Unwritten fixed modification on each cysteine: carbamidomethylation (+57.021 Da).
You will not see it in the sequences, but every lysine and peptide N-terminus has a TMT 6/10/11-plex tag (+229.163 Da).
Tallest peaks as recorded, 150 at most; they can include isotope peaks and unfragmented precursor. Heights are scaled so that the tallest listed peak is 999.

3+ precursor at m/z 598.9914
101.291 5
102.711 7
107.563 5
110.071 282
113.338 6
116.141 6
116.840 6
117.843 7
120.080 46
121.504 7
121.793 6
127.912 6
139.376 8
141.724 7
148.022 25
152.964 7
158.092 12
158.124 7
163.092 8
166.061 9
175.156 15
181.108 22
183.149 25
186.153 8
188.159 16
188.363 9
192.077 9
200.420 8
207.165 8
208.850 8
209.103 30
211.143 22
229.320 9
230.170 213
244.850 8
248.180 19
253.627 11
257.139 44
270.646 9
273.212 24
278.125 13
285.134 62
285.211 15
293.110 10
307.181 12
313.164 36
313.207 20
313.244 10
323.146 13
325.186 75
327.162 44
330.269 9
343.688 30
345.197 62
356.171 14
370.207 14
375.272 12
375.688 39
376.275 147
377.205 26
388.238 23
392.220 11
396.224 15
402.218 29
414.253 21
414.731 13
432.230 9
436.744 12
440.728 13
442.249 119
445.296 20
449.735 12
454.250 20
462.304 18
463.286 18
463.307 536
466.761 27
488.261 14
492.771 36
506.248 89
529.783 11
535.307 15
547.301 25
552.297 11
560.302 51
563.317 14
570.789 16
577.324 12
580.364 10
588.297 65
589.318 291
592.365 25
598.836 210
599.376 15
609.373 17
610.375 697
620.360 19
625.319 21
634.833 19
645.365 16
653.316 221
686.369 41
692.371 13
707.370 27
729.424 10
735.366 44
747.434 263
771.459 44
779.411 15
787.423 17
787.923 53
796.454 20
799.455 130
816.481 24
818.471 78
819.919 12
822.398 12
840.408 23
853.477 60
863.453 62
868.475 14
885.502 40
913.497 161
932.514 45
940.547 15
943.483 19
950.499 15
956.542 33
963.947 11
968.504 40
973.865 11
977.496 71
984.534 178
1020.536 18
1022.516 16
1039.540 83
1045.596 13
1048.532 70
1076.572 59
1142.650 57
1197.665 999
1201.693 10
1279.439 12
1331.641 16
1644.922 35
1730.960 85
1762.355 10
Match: M(+15.99)EFPLNAHFSK
Confidence: 0.99
Matched intensity: 57%
Identified fragments:
mz,ion
376.28,y1
463.31,y2
610.38,y3
747.43,y4
818.47,y5
932.51,y6
466.76,y6 2+
1045.60,y7
1142.65,y8
645.37,y9 2+
377.21,b1
506.25,b2
653.32,b3
863.45,b5
977.50,b6
1048.53,b7
445.30,y2-H2O
592.37,y3-H2O
729.42,y4-H2O
563.32,y8-NH3 2+
442.25,b2-CH4SO
589.32,b3-CH4SO
686.37,b4-CH4SO
799.46,b5-CH4SO
913.50,b6-CH4SO
984.53,b7-CH4SO
625.32,a3
1020.54,a7
181.11,int AH-CO
183.15,int PL-CO
209.10,int AH
211.14,int PL
257.14,int HF-CO
285.13,int HF
323.15,int NAH
325.19,int PLN
356.17,int AHF
396.22,int PLNA
110.07,H immonium
120.08,F immonium
230.17,intact tag

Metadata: Material from Mus musculus was analysed. Sample conditions: strain: C57BL/6J; genotype: wild type. The proteins underwent trypsin digestion. Data were collected on Orbitrap Fusion Lumos.